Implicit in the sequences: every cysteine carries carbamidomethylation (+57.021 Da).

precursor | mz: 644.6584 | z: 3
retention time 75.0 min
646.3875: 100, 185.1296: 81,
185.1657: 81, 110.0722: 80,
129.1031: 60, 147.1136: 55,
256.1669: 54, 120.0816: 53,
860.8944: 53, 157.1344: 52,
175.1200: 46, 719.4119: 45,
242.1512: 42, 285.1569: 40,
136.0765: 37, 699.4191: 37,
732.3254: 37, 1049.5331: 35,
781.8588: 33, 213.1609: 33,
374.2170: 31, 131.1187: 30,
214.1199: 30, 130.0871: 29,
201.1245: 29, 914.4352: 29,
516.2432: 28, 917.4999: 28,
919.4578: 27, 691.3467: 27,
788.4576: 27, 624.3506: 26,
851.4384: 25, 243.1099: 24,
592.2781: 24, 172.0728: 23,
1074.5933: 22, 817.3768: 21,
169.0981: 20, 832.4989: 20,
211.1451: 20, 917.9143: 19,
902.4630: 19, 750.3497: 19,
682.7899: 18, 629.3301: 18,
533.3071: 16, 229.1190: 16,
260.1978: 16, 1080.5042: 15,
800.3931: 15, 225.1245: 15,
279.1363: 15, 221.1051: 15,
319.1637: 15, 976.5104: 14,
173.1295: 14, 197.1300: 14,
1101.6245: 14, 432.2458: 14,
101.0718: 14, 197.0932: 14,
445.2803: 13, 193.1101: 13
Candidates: {"RTEELNGNVDIVCIGDK": "90%"}
Modified residues: only the fixed ones
Formula: C79H134N24O30S
Theoretical neutral mass: 1930.9418 Da
Cleavages seen: 10 of 16
From protein: ATP synthase subunit gamma (ATP3, A0A1D8PRY3)
Protein positions: 117-133
Species: Candida albicans
Precursor neutral mass: 1930.953 Da
Peak assignments:
147.1136  y1 +K
319.1637  y3 +GD
432.2458  y4 +I
592.2781  y5 +C
691.3467  y6 +V
919.4578  y8 +DI
516.2432  b4
629.3301  b5 +L
800.3931  b7 +NG
914.4352  b8 +N
129.1031  y1-H2O
130.0871  y1-NH3

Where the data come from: The sample is from Candida albicans. Recorded for this sample: material: isolated mitochondria; extract: FASP trypsin digest. The proteins had been digested by trypsin. Instrument and fragmentation method: LTQ Orbitrap Elite, HCD.